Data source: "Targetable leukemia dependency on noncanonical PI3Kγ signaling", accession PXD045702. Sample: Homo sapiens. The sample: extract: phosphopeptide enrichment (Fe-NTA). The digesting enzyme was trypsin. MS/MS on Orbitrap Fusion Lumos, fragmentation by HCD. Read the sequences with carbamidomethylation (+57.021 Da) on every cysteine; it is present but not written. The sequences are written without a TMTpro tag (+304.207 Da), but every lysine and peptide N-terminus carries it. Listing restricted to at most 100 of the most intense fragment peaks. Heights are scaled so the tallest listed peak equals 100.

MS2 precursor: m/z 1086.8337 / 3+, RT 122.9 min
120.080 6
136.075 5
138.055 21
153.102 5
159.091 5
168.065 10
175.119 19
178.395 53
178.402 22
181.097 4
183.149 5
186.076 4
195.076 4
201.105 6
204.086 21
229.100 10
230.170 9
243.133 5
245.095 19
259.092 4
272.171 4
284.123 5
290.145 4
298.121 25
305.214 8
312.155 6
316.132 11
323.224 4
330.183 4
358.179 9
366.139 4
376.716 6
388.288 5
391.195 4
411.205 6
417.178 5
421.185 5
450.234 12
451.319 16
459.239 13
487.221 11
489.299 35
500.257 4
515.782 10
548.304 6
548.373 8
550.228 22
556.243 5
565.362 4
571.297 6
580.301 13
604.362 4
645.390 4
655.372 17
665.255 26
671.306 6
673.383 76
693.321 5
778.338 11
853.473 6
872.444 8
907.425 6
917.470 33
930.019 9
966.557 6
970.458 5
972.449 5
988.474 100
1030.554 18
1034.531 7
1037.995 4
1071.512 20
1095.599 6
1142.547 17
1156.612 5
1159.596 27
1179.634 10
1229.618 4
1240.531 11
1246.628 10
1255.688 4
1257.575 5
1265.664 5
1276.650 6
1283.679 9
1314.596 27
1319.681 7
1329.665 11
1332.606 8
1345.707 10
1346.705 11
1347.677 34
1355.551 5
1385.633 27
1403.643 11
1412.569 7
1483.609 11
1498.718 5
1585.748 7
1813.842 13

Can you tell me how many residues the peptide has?
27 residues.

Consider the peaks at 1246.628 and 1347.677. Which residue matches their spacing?
A difference of 101.049 is observed; it matches threonine (T), residue mass 101.048.

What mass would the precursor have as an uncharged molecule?
Evaluating 3 × (m/z − 1.00728) gives 3257.479 Da.

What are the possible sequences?
PSPSPM(ox)IESTPMSIAGDAT(ph)PLLDEMDR
Assignment confidence: near certain
Other contenders: nothing close

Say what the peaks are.
175.119 y1
201.105 PM-CO internal
229.100 PM internal
243.133 IE internal
245.095 PM(ox) internal
290.145 y2
298.121 PMS-H2O internal
305.214 cleaved tag
316.132 PMS internal
358.179 PM(ox)I internal
417.178 STPM internal
421.185 y3
487.221 PM(ox)IE internal
489.299 b2
500.257 PMSIA internal
550.228 y4
645.390 a4
655.372 b4-H2O
665.255 y5
671.306 PSPM(ox)IE internal
673.383 b4
693.321 y13-H3PO4^2
778.338 y6
853.473 b6-CH4SO
907.425 y17-H3PO4^2
917.470 b6
966.557 b7-CH4SO
970.458 y8-H2O
988.474 y8
1030.554 b7
1071.512 y9-H3PO4
1095.599 b8-CH4SO
1142.547 y10-H3PO4
1159.596 b8
1240.531 y10
1246.628 b9
1257.575 y11-H3PO4
1283.679 b10-CH4SO
1314.596 y12-H3PO4
1319.681 a10
1329.665 b10-H2O
1347.677 b10
1355.551 y11
1385.633 y13-H3PO4
1412.569 y12
1483.609 y13
1498.718 y14-H3PO4
1585.748 y15-H3PO4
1813.842 y17-H3PO4

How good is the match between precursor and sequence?
The m/z calculates to 1086.8362, so the error is -2.3 ppm.